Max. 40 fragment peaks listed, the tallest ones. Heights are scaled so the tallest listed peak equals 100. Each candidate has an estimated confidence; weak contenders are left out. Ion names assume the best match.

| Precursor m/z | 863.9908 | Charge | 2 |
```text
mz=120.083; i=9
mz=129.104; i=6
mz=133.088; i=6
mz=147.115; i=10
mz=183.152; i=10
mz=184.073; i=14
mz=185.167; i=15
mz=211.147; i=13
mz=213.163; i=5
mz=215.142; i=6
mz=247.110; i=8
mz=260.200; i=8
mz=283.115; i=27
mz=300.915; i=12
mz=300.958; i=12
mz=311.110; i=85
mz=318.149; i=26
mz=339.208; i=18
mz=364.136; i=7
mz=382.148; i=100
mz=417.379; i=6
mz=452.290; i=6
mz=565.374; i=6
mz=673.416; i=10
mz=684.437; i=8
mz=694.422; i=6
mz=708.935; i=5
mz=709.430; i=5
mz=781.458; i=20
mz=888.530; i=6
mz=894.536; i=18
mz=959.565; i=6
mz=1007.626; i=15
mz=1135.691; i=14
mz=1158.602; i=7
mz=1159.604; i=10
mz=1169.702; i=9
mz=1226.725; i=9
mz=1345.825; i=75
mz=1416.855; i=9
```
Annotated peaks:
382.148  b3
311.110  b2
1345.825  y12
283.115  a2
318.149  b3-CH4SO
781.458  y7
894.536  y8
339.208  int(PLQ)
1007.626  y9
1135.691  y10
211.147  int(PL)
673.416  y12^2
147.115  y1
183.152  int(PL-CO)
1416.855  y13
260.200  y2
247.110  b2-CH4SO
364.136  b3-H2O
452.290  int(PLQI)
565.374  int(PLQIL)
694.422  y6
129.104  y1-H2O
708.935  y13^2
Putative IDs:
  M[+15.9949]YAPLQILSAYSLLK, 0.99
Modified residues: oxidation on M1
Chemical formula: C81H131N17O22S
Bond coverage: 9 of 14
Measured neutral mass: 1725.967 Da
Residues the ladder does not order: M1-Y2, P4-L5, A10-L13

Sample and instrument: The protein sample was treated with trypsin for digestion. Acquired on Q Exactive HF-X with HCD.